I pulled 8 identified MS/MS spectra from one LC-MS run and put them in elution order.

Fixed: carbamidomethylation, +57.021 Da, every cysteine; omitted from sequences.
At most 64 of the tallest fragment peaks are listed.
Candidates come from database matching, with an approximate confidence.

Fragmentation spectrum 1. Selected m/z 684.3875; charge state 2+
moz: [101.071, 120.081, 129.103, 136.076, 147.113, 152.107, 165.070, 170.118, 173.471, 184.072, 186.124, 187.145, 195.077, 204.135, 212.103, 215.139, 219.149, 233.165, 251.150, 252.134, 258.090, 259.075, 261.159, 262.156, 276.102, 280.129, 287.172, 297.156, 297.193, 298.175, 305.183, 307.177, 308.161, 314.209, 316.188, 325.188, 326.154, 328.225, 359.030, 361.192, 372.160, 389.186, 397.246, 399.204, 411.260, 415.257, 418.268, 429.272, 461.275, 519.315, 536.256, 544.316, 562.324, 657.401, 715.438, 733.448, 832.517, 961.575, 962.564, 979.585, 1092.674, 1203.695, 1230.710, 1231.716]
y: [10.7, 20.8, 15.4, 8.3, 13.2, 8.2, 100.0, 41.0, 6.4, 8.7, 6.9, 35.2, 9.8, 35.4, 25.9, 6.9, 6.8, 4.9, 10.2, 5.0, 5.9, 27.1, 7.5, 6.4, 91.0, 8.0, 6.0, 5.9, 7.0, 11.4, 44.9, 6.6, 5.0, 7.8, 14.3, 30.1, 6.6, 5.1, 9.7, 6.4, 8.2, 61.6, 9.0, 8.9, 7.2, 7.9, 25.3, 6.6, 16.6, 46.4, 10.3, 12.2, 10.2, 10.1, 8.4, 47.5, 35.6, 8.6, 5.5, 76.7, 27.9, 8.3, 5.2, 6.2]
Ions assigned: imm(Q) 101.071 | imm(F) 120.081 | y1-H2O 129.103 | y1 147.113 | y2-H2O 186.124 | int TL-CO 187.145 | y2 204.135 | b2-CH4SO 212.103 | int TL 215.139 | int IF-CO 233.165 | b2-H2O 258.090 | b2-NH3 259.075 | int IF 261.159 | b2 276.102 | y3-H2O 287.172 | int K(hib)T-H2O 298.175 | y3 305.183 | int VK(hib) 314.209 | int K(hib)T 316.188 | b3-CH4SO 325.188 | a3 361.192 | b3-NH3 372.160 | b3 389.186 | int VK(hib)T-H2O 397.246 | int K(hib)TL-H2O 411.260 | int VK(hib)T 415.257 | y4 418.268 | int K(hib)TL 429.272 | int FVK(hib) 461.275 | y5 519.315 | b4 536.256 | int FVK(hib)T 562.324 | y6-H2O 715.438 | y6 733.448 | y7 832.517 | y8-H2O 961.575 | y8-NH3 962.564 | y8 979.585 | y9 1092.674 | y10-NH3 1203.695
Candidate: M(ox)QIFVK(hib)TLTGK
Posterior probability: 90%
Residues whose order the peaks leave open: M1-Q2

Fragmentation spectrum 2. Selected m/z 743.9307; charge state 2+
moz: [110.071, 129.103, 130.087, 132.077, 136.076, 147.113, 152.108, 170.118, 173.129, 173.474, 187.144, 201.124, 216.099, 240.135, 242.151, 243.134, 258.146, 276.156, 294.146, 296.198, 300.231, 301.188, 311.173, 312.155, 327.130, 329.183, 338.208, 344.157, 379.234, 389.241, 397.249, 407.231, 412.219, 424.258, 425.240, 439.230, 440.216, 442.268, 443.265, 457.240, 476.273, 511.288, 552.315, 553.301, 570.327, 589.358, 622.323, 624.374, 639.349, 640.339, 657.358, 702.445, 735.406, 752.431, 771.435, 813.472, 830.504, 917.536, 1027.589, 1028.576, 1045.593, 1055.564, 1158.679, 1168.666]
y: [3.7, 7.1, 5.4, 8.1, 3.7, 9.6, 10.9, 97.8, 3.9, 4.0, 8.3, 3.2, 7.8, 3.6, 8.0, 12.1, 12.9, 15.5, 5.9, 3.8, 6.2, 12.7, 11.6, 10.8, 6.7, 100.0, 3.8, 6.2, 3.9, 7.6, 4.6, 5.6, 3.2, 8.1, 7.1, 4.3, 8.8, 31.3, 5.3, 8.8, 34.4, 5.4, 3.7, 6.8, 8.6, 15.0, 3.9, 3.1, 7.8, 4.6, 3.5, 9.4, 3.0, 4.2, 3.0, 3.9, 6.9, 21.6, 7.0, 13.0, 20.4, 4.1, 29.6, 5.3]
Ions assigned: y1-H2O 129.103 | y1-NH3 130.087 | y1 147.113 | int LS-CO 173.129 | int LS 201.124 | int QS 216.099 | int LQ 242.151 | int IE 243.134 | y2-H2O 258.146 | y2 276.156 | a2 301.188 | b2-H2O 311.173 | b2-NH3 312.155 | b2 329.183 | int QSQ 344.157 | y3 389.241 | b3-H2O 424.258 | b3-NH3 425.240 | b3 442.268 | int LQSQ 457.240 | y4 476.273 | b4-H2O 552.315 | b4-NH3 553.301 | b4 570.327 | y5 589.358 | b5-H2O 639.349 | b5 657.358 | y6 702.445 | y7-NH3 813.472 | y7 830.504 | y8 917.536 | y9-H2O 1027.589 | y9 1045.593 | y10 1158.679
Candidate: NK(hib)LQSQLLSIEK
Posterior probability: 90%
Residues whose order the peaks leave open: N1-K2

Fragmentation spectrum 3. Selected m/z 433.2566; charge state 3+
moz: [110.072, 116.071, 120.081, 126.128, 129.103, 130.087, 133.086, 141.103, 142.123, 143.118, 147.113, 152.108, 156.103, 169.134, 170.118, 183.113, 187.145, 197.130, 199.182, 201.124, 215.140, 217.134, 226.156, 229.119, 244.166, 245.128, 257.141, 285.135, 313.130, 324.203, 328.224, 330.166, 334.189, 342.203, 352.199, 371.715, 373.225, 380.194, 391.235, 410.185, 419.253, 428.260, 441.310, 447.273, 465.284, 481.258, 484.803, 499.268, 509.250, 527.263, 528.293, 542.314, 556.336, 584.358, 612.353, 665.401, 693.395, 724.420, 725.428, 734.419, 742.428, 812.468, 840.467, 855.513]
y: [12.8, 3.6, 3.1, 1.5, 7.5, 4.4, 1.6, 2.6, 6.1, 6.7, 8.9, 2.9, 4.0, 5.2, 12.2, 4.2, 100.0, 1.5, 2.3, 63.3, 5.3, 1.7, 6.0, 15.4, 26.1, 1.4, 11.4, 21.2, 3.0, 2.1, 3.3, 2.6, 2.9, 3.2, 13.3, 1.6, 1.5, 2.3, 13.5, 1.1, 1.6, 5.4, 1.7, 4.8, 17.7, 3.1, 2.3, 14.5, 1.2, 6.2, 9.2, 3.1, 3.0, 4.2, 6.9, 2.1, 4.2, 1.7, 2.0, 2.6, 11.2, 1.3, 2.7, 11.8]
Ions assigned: imm(H) 110.072 | imm(F) 120.081 | y1-H2O 129.103 | y1-NH3 130.087 | y1 147.113 | a2 187.145 | b2-H2O 197.130 | int LD-CO 201.124 | b2 215.140 | int FP-CO 217.134 | y2-H2O 226.156 | int LD 229.119 | y2 244.166 | int FP 245.128 | int HF-CO 257.141 | int HF 285.135 | int K(hib)H-CO 324.203 | int LK(hib) 328.224 | b3 330.166 | int LDI 342.203 | int K(hib)H 352.199 | y5 2+ 371.715 | y3-H2O 373.225 | y3 391.235 | y6 2+ 428.260 | int ILK(hib) 441.310 | int LK(hib)H 465.284 | y7 2+ 484.803 | int K(hib)HF 499.268 | y4 528.293 | y8 2+ 542.314 | b5 556.336 | int LK(hib)HF 612.353 | y5 742.428 | y6 855.513
Candidate: TLDILK(hib)HFPK
Posterior probability: 90%
Residues whose order the peaks leave open: T1-L2

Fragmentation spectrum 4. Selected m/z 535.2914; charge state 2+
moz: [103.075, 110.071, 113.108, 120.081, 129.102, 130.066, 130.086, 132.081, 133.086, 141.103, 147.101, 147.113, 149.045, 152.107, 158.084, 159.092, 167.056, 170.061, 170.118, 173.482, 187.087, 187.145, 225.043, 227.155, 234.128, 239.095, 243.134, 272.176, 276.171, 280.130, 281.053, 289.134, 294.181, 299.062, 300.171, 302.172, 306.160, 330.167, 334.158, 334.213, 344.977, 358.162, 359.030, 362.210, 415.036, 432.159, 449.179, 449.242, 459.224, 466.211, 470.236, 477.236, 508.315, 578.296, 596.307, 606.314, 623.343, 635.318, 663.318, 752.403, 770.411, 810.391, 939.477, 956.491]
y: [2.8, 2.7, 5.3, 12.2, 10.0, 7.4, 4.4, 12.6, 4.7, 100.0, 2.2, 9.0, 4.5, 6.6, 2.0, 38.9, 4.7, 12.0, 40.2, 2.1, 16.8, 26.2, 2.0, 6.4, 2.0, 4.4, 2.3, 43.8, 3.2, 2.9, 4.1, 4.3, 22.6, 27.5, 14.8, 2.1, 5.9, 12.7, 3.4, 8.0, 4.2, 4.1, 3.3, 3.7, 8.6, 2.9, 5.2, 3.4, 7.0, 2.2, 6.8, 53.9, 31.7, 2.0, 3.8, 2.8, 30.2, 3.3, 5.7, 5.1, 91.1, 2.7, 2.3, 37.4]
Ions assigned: imm(F) 120.081 | y1-H2O 129.102 | y1-NH3 130.086 | y1 147.113 | imm(W) 159.092 | a2 272.176 | y2-H2O 276.171 | y2 294.181 | b2 300.171 | int DK(hib)-CO 302.172 | int WF-CO 306.160 | int DK(hib) 330.167 | int WF 334.158 | int K(hib)F-CO 334.213 | int K(hib)F 362.210 | y6-NH3 2+ 470.236 | int FDK(hib) 477.236 | y3 508.315 | y4-NH3 606.314 | y4 623.343 | int WFDK(hib) 663.318 | y5-H2O 752.403 | y5 770.411 | y6 956.491
Candidate: IWFDK(hib)FK
Posterior probability: 90%
Residues whose order the peaks leave open: none

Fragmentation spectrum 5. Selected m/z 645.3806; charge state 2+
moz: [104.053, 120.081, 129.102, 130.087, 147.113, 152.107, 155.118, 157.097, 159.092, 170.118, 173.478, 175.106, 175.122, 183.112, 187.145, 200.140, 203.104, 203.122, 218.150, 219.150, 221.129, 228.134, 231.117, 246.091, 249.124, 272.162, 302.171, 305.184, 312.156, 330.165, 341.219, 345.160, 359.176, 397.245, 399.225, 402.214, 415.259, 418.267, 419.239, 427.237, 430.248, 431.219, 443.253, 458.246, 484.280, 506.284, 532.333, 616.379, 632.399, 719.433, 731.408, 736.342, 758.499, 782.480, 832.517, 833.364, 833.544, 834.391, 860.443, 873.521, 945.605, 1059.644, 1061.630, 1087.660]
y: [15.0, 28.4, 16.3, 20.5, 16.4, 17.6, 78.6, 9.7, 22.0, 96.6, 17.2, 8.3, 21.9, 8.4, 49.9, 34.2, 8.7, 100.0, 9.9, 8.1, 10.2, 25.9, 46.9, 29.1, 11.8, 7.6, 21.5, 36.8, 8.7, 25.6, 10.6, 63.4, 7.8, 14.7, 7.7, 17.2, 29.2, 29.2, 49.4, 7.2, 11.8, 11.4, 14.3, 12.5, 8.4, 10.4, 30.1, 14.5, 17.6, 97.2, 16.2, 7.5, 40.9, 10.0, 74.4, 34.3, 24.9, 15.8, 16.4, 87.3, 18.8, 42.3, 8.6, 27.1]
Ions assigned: imm(M) 104.053 | y1-H2O 129.102 | y1-NH3 130.087 | y1 147.113 | y2-H2O 200.140 | a2 203.122 | y2 218.150 | b2 231.117 | int LSA 272.162 | y3 305.184 | int NLI 341.219 | b3 345.160 | int MNL 359.176 | int ISK(hib)-H2O 397.245 | int ISK(hib) 415.259 | y4 418.267 | a4 430.248 | b4 458.246 | y5 632.399 | y6 719.433 | y7 832.517 | y8 945.605 | y9 1059.644
Candidate: VMNLISK(hib)LSAK
Posterior probability: 90%
Residues whose order the peaks leave open: V1-M2

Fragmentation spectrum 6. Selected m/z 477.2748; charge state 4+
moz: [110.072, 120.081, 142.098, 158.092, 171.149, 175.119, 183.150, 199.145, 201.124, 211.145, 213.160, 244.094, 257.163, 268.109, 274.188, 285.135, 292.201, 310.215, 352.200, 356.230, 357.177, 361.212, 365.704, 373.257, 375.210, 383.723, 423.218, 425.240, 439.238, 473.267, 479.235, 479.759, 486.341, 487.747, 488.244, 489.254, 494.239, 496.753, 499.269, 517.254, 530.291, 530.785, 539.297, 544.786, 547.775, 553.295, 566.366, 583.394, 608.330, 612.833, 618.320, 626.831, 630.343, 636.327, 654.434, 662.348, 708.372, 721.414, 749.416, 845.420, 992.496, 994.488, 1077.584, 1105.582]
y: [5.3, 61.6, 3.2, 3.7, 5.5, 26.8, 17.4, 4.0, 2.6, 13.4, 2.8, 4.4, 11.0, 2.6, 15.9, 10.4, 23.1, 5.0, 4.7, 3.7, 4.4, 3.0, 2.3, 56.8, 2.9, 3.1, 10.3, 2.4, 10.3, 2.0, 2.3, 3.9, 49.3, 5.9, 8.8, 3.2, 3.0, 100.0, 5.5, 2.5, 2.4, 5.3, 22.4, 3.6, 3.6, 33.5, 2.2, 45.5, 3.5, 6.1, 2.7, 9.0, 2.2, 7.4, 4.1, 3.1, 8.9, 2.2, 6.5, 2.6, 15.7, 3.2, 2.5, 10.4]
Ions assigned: imm(H) 110.072 | imm(F) 120.081 | y1-NH3 158.092 | int VV-CO 171.149 | y1 175.119 | int PL-CO 183.150 | int VV 199.145 | int PL 211.145 | int LV 213.160 | int QD 244.094 | y2-NH3 257.163 | y2 274.188 | b2 285.135 | y5 2+ 292.201 | int PLV 310.215 | int HK(hib) 352.200 | y3-NH3 356.230 | int LQD 357.177 | y3 373.257 | b5 2+ 375.210 | b6 2+ 439.238 | y4 486.341 | b7-H2O 2+ 487.747 | b7-NH3 2+ 488.244 | int HLQD 494.239 | b7 2+ 496.753 | b3 499.269 | b8-NH3 2+ 544.786 | b8 2+ 553.295 | y5-NH3 566.366 | y5 583.394 | a4 608.330 | b4-H2O 618.320 | b9 2+ 626.831 | b4 636.327 | y6 654.434 | b10 2+ 662.348 | a5 721.414 | b5 749.416 | b7 992.496 | a8 1077.584 | b8 1105.582
Candidate: FHK(hib)HLQDLFAPLVVR
Posterior probability: 90%
Residues whose order the peaks leave open: F1-H2

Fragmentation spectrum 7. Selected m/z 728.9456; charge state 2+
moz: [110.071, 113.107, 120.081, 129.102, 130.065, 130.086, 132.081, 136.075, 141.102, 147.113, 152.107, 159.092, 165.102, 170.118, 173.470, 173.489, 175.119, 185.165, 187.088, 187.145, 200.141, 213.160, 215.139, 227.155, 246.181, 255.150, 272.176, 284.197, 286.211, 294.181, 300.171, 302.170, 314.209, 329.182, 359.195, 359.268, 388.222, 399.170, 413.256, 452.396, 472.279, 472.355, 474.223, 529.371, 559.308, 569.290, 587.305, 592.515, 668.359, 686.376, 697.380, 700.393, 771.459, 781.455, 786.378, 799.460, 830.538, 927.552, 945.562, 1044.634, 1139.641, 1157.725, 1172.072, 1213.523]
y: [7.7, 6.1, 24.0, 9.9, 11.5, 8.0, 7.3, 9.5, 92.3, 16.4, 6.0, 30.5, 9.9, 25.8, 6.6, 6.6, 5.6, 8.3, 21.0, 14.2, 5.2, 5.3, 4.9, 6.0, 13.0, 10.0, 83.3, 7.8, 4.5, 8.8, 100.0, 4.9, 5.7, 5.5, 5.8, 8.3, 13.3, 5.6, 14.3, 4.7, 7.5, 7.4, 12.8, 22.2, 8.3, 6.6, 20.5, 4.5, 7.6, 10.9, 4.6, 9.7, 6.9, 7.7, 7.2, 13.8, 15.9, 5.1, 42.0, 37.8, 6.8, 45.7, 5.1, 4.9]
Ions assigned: y1-H2O 129.102 | y1-NH3 130.086 | y1 147.113 | imm(W) 159.092 | int LV-CO 185.165 | int LV 213.160 | y2 246.181 | a2 272.176 | int GLI 284.197 | b2 300.171 | int SK(hib) 302.170 | int SK(hib)G 359.195 | y3 359.268 | b3 413.256 | int SK(hib)GL 472.279 | y4 472.355 | int DSK(hib)G 474.223 | y5 529.371 | y7 830.538 | y8-H2O 927.552 | y8 945.562 | y9 1044.634 | y10 1157.725
Candidate: IWLVDSK(hib)GLIVK
Posterior probability: 90%
Residues whose order the peaks leave open: I1-W2, S6-K7

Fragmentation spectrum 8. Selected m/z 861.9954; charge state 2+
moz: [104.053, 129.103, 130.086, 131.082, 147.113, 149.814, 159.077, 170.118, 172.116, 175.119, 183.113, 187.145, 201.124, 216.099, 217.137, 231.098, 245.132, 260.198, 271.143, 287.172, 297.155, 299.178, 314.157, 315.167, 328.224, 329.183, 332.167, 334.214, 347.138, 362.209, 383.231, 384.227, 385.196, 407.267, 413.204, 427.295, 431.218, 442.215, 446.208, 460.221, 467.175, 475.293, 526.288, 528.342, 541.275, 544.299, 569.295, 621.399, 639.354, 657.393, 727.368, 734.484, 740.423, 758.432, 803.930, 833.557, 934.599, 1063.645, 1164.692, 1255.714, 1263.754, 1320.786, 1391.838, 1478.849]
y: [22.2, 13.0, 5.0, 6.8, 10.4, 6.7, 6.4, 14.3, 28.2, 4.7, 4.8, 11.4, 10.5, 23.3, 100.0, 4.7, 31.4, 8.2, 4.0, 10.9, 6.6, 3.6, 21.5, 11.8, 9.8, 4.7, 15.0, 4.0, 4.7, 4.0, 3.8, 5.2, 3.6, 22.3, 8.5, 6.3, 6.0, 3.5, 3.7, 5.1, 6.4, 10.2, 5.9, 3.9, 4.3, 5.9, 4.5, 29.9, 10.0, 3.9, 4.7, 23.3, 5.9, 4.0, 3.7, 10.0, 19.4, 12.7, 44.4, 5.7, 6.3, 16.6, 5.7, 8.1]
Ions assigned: imm(M) 104.053 | y1-H2O 129.103 | y1-NH3 130.086 | int SA-CO 131.082 | y1 147.113 | int SA 159.077 | int LS-H2O 183.113 | int LS 201.124 | int SAG 216.099 | a2 217.137 | int TE 231.098 | b2 245.132 | y2 260.198 | b3-H2O 314.157 | int SAGV 315.167 | int LK(hib) 328.224 | int LSAG 329.183 | b3 332.167 | int K(hib)F-CO 334.214 | int K(hib)F 362.209 | b4-H2O 385.196 | y3 407.267 | int VLK(hib) 427.295 | int VTET 431.218 | b5-H2O 442.215 | b5 460.221 | int LK(hib)F 475.293 | int TVLK(hib) 528.342 | b6-H2O 541.275 | y4 621.399 | y5 734.484 | y6 833.557 | y7 934.599 | y8 1063.645 | y9 1164.692 | y10 1263.754 | y11 1320.786 | y13 1478.849
Candidate: MLSAGVTETVLK(hib)FLK
Posterior probability: 90%
Residues whose order the peaks leave open: M1-L2

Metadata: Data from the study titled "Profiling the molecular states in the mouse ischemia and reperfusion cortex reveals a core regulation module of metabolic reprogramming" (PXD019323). The sample was prepared from Mus musculus. Protein digestion was performed with trypsin. Measured on Q Exactive Plus (HCD).